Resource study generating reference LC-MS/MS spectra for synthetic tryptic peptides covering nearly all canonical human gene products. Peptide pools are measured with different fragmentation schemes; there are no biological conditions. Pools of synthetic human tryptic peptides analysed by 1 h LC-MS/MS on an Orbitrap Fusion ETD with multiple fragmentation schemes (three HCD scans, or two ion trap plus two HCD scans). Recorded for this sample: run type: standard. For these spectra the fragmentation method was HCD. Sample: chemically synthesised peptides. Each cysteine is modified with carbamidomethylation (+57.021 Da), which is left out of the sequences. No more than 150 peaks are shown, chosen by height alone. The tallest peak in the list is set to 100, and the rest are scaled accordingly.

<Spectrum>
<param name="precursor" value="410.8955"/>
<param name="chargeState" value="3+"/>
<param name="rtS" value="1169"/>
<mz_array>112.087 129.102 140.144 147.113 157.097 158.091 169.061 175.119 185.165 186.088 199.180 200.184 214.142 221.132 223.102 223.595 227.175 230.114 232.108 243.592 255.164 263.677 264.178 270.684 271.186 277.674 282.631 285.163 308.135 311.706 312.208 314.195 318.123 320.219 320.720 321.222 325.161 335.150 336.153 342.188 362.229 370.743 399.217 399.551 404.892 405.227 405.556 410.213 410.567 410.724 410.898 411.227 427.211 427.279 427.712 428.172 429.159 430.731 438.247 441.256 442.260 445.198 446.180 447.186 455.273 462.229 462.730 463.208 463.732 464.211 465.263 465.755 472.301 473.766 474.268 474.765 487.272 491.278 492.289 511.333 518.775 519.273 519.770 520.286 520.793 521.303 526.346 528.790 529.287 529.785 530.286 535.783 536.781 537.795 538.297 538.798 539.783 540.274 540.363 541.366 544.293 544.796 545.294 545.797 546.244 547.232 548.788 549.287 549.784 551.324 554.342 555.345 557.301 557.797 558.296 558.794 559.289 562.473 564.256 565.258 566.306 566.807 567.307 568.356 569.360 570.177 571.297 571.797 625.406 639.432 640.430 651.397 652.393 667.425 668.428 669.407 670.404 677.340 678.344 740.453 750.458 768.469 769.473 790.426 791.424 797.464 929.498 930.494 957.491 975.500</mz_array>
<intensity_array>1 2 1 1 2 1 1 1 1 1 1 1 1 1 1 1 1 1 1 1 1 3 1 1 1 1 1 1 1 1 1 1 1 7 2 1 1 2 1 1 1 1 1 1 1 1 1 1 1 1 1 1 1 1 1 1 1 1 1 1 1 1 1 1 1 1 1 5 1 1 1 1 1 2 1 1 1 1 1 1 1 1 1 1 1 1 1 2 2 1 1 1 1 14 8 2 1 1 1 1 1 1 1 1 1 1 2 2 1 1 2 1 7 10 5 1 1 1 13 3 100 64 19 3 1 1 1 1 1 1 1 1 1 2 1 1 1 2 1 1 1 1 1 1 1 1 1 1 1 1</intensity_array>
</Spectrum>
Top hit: VGQRLLTQCR, probability 99%
Modifications: only the fixed ones
Theoretical neutral mass: 1229.6663 Da
Mass error: -1.3 ppm
Matched intensity: 86%
Cleavages seen: 9 of 9
Precursor neutral mass: 1229.665 Da
Residues whose order the peaks leave open: none
Marked peaks:
m/z 112.087: immonium R-NH3
m/z 129.102: a2
m/z 157.097: b2
m/z 158.091: y1-NH3
m/z 175.119: y1
m/z 186.088: int. GQ
m/z 199.180: int. LL-CO
m/z 200.184: int. LL-CO 13C
m/z 221.132: b4++
m/z 223.595: y3-NH3++
m/z 227.175: int. LL
m/z 230.114: int. TQ
m/z 232.108: y3++
m/z 277.674: b5++
m/z 282.631: y4++
m/z 318.123: y2-NH3
m/z 335.150: y2
m/z 336.153: y2 13C
m/z 342.188: int. GQR
m/z 404.892: precursor-H2O+++
m/z 405.227: precursor-H2O+++ 13C
m/z 410.898: precursor+++
m/z 441.256: b4
m/z 442.260: b4 13C
m/z 445.198: y3-H2O
m/z 446.180: y3-NH3
m/z 447.186: y3-NH3 13C
m/z 455.273: int. GQRL
m/z 463.208: y3
m/z 464.211: y3 13C
m/z 473.766: y7++
m/z 474.268: y7++ 13C
m/z 474.765: y7++ 13C2
m/z 511.333: int. QRLL
m/z 526.346: a5
m/z 528.790: b9++
m/z 529.287: y8-NH3++
m/z 529.785: y8-NH3++ 13C
m/z 530.286: y8-NH3++ 13C2
m/z 537.795: y8++
m/z 538.297: y8++ 13C
m/z 538.798: y8++ 13C2
m/z 546.244: y4-H2O
m/z 547.232: y4-NH3
m/z 554.342: b5
m/z 555.345: b5 13C
m/z 557.301: y9-H2O++
m/z 557.797: y9-NH3++
m/z 558.296: y9-NH3++ 13C
m/z 558.794: y9-NH3++ 13C2
m/z 564.256: y4
m/z 565.258: y4 13C
m/z 566.306: y9++
m/z 566.807: y9++ 13C
m/z 567.307: y9++ 13C2
m/z 639.432: a6
m/z 640.430: a6 13C
m/z 667.425: b6
m/z 668.428: b6 13C
m/z 677.340: y5
m/z 678.344: y5 13C
m/z 750.458: b7-H2O
m/z 768.469: b7
m/z 769.473: b7 13C
m/z 790.426: y6
m/z 791.424: y6 13C
m/z 929.498: y7-NH3
m/z 930.494: y7-NH3 13C